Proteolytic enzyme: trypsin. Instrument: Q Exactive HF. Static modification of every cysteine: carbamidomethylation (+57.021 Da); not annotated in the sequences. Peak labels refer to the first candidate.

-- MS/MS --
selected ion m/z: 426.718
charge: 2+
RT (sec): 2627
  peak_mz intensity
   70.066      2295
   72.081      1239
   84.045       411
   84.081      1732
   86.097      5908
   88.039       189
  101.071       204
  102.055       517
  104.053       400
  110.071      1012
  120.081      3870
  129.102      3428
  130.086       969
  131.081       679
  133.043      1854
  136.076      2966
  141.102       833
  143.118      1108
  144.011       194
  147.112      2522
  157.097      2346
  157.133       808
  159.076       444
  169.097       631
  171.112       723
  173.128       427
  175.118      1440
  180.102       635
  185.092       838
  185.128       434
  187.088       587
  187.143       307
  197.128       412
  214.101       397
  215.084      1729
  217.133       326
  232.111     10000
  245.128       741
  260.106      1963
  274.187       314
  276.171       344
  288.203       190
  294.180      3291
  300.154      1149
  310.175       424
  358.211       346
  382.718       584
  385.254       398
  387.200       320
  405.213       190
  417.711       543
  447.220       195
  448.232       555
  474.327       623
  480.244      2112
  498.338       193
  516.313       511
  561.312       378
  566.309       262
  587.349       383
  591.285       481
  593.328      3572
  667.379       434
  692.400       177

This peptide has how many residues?
Residue count: 7.

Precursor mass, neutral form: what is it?
With 1.00728 as the proton mass, (m/z − 1.00728) × 2 = 851.421 Da.

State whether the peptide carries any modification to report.
No reportable modification.

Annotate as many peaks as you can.
* 72.081 = imm. V
* 84.045 = imm. E-H2O
* 84.081 = imm. K-NH3
* 86.097 = imm. L/I
* 102.055 = imm. E
* 120.081 = imm. F
* 129.102 = y1-H2O
* 130.086 = y1-NH3
* 133.043 = a1
* 143.118 = internal-LG-CO
* 147.112 = y1
* 171.112 = internal-LG
* 232.111 = a2
* 260.106 = b2
* 276.171 = y2-H2O
* 294.180 = y2
* 300.154 = internal-LGE
* 405.213 = y3-H2O
* 417.711 = precursor-H2O²⁺
* 447.220 = internal-LGEF
* 480.244 = y4
* 593.328 = y5
* 692.400 = y6

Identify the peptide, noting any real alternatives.
* CVLGEFK	high